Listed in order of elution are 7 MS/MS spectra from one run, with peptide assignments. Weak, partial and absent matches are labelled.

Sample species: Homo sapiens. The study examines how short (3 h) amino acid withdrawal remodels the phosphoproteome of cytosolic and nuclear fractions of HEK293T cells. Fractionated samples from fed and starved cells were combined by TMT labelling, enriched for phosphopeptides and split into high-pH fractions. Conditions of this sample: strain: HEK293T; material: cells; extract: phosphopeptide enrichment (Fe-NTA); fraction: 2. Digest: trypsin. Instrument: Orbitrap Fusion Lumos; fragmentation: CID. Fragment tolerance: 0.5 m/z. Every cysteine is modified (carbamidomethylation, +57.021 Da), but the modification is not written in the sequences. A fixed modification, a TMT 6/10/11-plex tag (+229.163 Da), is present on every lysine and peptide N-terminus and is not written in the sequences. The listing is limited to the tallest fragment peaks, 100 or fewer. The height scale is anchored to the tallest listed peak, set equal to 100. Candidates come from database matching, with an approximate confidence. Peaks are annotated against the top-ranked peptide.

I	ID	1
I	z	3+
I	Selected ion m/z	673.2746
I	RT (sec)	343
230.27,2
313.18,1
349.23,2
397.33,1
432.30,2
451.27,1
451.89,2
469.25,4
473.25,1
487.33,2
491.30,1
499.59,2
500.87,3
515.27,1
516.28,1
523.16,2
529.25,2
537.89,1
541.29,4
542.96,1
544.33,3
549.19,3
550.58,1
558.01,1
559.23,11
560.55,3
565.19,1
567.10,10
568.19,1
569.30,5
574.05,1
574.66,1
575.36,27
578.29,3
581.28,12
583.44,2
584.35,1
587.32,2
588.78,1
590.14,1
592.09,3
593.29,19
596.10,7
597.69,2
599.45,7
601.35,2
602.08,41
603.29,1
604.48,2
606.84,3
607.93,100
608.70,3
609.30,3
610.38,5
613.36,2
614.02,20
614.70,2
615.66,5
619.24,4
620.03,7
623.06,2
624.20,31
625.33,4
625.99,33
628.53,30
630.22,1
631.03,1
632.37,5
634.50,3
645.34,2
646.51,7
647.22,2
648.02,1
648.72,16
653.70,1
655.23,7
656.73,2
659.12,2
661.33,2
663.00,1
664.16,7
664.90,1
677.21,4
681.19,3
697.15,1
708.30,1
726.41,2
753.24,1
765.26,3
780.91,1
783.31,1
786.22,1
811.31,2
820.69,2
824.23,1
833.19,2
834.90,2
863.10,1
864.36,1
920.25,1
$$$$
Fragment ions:
349.23,y3
544.33,y10-H3PO4^2
559.23,y5
567.10,b3-H3PO4
568.19,b3-H3PO4 iso1
578.29,b8^2
593.29,y10^2
681.19,b10-H3PO4^2
726.41,y6
First choice: S[Phospho]TS[Phospho]PAGQHHS[Phospho]PISSR
Confidence: strong, 85%
Other candidates: ST[Phospho]S[Phospho]PAGQHHS[Phospho]PISSR, very weak, 5%

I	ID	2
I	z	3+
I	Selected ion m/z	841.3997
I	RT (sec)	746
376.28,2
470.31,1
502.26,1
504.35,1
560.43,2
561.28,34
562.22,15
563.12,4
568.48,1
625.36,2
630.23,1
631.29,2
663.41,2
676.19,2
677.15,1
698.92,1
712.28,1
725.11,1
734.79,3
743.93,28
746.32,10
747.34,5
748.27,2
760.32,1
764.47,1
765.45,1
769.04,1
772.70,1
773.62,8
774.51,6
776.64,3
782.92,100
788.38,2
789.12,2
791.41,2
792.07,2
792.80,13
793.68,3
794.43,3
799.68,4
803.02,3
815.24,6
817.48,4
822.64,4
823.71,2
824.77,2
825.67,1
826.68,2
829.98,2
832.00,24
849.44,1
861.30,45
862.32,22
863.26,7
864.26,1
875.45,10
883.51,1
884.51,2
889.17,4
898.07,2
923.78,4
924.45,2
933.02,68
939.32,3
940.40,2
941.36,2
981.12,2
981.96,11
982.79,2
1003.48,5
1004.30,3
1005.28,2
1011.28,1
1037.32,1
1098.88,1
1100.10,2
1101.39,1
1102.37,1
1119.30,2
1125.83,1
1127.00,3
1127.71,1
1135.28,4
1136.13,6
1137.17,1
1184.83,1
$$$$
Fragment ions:
376.28,y1
561.28,y4
562.22,y4 iso1
631.29,b4
676.19,y5
677.15,y5 iso1
782.92,y13^2 or b13-H3PO4^2
861.30,b6
862.32,b6 iso1
889.17,y15^2
923.78,b15^2
First choice: GSQEDDPAAT[Phospho]QRPPSN[Deamidated]GGAK
Confidence: weak, 45%
Other candidates: none found

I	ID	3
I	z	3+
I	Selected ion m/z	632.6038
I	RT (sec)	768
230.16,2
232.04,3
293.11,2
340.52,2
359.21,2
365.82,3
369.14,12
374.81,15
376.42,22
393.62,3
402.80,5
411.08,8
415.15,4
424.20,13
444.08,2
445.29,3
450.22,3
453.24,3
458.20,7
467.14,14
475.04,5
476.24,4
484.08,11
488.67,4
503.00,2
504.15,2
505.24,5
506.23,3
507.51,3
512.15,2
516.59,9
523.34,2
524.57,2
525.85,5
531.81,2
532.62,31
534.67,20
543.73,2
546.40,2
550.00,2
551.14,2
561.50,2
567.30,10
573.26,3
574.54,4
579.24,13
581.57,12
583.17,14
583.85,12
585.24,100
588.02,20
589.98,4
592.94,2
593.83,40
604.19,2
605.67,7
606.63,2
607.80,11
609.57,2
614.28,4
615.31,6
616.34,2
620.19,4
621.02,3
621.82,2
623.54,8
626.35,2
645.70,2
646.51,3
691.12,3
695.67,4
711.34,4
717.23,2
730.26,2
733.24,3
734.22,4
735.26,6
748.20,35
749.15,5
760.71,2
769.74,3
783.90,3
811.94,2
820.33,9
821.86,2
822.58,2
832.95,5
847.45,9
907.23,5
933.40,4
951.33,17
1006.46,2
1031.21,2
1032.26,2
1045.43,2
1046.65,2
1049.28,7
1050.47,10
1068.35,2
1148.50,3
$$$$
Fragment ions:
232.04,y2
369.14,y3
374.81,y6^2
424.20,y7^2
450.22,b2
467.14,y4-NH3
484.08,y4
488.67,y8^2
532.62,y9^2
567.30,y5-H2O
585.24,y5
620.19,b4-H3PO4
730.26,y6-H2O
735.26,b5-H3PO4
748.20,y6
749.15,y6 iso1
783.90,b12-H3PO4^2
847.45,y7
951.33,b7-H3PO4
1049.28,b7
1050.47,b8-H3PO4
1148.50,b8
First choice: GYTS[Phospho]DSEVYTDHGR
Confidence: moderate, 65%
Other candidates: GYTSDS[Phospho]EVYTDHGR, very weak, 20%; GYT[Phospho]SDSEVYTDHGR, very weak, 10%

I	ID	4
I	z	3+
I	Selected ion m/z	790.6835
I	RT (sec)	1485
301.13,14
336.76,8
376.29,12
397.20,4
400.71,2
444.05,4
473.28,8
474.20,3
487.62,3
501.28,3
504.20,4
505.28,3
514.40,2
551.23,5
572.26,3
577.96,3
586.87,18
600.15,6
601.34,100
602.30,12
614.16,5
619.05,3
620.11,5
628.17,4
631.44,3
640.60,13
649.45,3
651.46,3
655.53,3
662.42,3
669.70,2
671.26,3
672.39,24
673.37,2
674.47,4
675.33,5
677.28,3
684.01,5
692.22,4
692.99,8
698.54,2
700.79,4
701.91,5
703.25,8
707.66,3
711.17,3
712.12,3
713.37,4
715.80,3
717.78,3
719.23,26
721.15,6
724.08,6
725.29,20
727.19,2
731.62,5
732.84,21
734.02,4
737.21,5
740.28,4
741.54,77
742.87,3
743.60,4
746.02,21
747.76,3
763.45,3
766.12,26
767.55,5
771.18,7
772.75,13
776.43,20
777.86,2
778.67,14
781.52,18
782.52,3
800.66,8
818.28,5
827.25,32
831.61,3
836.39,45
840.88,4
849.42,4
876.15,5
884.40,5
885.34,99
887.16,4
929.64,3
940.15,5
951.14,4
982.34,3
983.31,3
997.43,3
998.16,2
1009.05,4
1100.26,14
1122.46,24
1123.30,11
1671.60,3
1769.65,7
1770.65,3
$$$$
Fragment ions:
301.13,y3^2
376.29,y1
397.20,b1
504.20,y2
551.23,b3
586.87,y9^2
601.34,y3
602.30,y3 iso1
672.39,y4
673.37,y4 iso1
677.28,y10^2
719.23,y11-H2O^2 or y11-NH3^2
776.43,y12^2
800.66,y5 or b13-H3PO4^2
827.25,y13^2
836.39,b14-H3PO4^2
885.34,b14^2
1671.60,b14-H3PO4
1769.65,b14
1770.65,b14 iso1
First choice: S[Phospho]PGS[Phospho]TPTT[Phospho]PTSSQAPQK
Confidence: moderate, 70%
Other candidates: S[Phospho]PGST[Phospho]PTT[Phospho]PTSSQAPQK, very weak, 25%

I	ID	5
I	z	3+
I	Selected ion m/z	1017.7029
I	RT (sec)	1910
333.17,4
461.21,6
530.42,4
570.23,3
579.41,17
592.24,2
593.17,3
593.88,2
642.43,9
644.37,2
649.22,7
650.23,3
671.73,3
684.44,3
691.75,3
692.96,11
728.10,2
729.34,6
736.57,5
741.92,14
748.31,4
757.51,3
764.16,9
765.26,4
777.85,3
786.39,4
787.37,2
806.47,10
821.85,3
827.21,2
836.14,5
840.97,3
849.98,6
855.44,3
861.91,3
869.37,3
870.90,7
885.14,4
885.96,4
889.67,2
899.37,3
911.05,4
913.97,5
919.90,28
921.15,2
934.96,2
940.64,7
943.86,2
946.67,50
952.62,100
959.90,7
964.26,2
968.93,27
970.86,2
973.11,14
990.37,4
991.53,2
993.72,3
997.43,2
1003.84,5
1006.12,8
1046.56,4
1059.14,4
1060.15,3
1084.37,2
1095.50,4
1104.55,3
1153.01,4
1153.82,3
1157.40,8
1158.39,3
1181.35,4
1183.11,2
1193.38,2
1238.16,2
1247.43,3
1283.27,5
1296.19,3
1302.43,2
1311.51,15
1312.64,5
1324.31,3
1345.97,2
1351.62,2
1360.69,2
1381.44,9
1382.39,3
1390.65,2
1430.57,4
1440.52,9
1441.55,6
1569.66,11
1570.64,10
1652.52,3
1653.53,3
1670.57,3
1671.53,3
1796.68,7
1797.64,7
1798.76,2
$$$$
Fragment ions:
333.17,y3
461.21,y4
579.41,y10^2
592.24,y5
642.43,y12-H3PO4^2
649.22,y6
650.23,y6 iso1
692.96,y13-H3PO4^2
729.34,b4
741.92,y13^2
764.16,y7
765.26,y7 iso1
786.39,b5
787.37,b5 iso1
806.47,y14^2
821.85,y15-H3PO4^2
870.90,y15^2
943.86,y17-H3PO4^2
1095.50,b18-H3PO4^2
1157.40,y10
1158.39,y10 iso1
1311.51,b10
1312.64,b10 iso1
1324.31,y11
1381.44,y12
1382.39,y12 iso1
1440.52,b11
1441.55,b11 iso1
1569.66,b12
1570.64,b12 iso1
1670.57,b13
1671.53,b13 iso1
1796.68,b15-H3PO4
1797.64,b15-H3PO4 iso1
First choice: LQEEGGGS[Phospho]DEEETGS[Phospho]PS[Phospho]EDGMQSAR
Confidence: strong, 90%
Other candidates: none found

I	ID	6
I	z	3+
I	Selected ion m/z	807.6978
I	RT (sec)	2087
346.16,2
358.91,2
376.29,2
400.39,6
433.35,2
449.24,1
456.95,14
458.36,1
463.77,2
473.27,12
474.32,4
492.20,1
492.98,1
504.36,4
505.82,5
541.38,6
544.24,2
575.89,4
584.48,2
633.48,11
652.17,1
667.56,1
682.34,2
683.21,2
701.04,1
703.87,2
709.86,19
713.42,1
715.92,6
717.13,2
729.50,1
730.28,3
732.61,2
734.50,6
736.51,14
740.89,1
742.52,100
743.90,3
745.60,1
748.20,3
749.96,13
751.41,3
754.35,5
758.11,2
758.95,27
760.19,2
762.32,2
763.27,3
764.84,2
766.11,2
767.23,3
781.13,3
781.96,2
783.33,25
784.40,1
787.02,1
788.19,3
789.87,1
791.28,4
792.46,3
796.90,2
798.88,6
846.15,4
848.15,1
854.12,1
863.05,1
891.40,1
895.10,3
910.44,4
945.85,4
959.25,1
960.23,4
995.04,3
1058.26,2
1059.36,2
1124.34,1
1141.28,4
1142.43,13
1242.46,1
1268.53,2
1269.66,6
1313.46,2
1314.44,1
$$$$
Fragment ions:
400.39,b3-H3PO4^2
433.35,y2
456.95,b4-H3PO4^2
504.36,y3
505.82,b4^2
541.38,b5^2
575.89,b6-H3PO4^2
633.48,y4 or b7-H3PO4^2
766.11,b8^2
846.15,b10-H3PO4^2
895.10,b10^2
910.44,b11-H3PO4^2
945.85,b12-H3PO4^2
995.04,b12^2
1313.46,y10-H3PO4
1314.44,y10-H3PO4 iso1
First choice: EKT[Phospho]IAS[Phospho]DS[Phospho]EEEAGK
Confidence: strong, 90%
Other candidates: none found

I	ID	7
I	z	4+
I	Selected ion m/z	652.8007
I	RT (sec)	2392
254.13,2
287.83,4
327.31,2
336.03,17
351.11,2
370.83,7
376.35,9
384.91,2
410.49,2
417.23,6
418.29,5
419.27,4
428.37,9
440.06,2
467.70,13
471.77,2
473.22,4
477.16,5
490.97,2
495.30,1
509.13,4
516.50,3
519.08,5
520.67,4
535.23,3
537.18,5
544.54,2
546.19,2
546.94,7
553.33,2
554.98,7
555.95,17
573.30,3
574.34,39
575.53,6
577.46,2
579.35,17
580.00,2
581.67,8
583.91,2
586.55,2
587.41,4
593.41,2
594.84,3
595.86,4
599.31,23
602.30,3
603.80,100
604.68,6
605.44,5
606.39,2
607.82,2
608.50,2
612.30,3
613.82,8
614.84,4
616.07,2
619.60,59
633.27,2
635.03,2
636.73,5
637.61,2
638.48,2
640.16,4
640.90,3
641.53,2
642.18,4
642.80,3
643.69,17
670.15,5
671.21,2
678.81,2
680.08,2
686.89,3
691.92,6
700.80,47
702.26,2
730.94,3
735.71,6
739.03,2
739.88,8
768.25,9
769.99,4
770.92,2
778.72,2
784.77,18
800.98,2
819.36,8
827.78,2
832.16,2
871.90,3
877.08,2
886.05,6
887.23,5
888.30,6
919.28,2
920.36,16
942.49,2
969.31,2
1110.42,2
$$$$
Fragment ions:
336.03,b4-H3PO4^2 or y4^2
376.35,y1
428.37,y6-H3PO4^2
467.70,b6-H3PO4^2
473.22,b2
555.95,y9-H3PO4^2
574.34,y3
575.53,y3 iso1
602.30,b9-H3PO4^2
612.30,a3
640.16,b3
700.80,b10^2
768.25,b4
784.77,b12^2
920.36,b15-H3PO4^2
First choice: RSS[Phospho]QPS[Phospho]PTAVPASDS[Phospho]PPTK
Confidence: weak, 40%
Other candidates: RS[Phospho]SQPS[Phospho]PTAVPASDS[Phospho]PPTK, weak, 40%